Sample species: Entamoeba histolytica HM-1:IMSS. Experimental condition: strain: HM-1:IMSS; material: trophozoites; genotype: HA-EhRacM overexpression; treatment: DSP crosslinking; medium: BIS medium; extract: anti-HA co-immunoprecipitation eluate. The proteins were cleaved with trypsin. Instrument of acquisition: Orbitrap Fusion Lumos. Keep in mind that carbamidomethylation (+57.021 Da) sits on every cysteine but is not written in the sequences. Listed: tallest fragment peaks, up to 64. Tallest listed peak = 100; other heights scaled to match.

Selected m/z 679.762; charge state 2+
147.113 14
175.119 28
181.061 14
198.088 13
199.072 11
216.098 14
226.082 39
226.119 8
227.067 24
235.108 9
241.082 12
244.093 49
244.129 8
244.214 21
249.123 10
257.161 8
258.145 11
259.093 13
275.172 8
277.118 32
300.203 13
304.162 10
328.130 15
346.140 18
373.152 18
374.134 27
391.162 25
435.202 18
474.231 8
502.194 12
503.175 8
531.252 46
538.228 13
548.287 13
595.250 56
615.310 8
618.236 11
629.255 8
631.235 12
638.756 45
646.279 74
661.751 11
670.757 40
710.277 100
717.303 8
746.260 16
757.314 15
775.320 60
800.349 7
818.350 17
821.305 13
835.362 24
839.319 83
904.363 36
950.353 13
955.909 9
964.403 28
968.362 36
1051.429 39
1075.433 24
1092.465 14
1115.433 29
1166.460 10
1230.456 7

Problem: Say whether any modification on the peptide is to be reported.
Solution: Yes (deamidation on N6 and oxidation on M9).

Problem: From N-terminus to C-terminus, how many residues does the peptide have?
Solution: 11 residues.

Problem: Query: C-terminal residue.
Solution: Arginine [R].

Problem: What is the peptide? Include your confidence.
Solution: QDFEEN[Deamidated]GSM[Oxidation]ER (firm)

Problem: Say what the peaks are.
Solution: y(6) at 710.277 | y(7) at 839.319 | y(6)-CH4SO at 646.279 | y(7)-CH4SO at 775.320 | y(5) at 595.250 | b(2) at 244.093 | y(5)-CH4SO at 531.252 | p-H2O++ at 670.757 | b(2)-H2O at 226.082 | y(9)-CH4SO at 1051.429 | y(8)-CH4SO at 904.363 | y(8) at 968.362 | int(FE) at 277.118 | y(9) at 1115.433 | y(1) at 175.119 | b(3)-NH3 at 374.134 | b(3) at 391.162 | b(2)-NH3 at 227.067 | b(3)-H2O at 373.152 | b(6)-H2O at 746.260 | a(2) at 216.098 | y(4) at 538.228 | int(EE) at 259.093 | y(8)-H2O at 950.353 | int(EE-H2O) at 241.082 | b(5)-H2O at 631.235 | b(4)-H2O at 502.194 | y(10)-CH4SO at 1166.460 | int(FE-CO) at 249.123 | y(2) at 304.162 | b(4)-NH3 at 503.175 | y(4)-CH4SO at 474.231 | y(10) at 1230.456

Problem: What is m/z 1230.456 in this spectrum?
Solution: Peak at m/z 1230.456, assigned y(10): the last 10 residues (DFEENGSMER), charge 1+.

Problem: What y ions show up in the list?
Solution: y1, y2, y4, y5, y6, y7, y8, y9 and y10.

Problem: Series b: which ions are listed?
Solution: b2 and b3.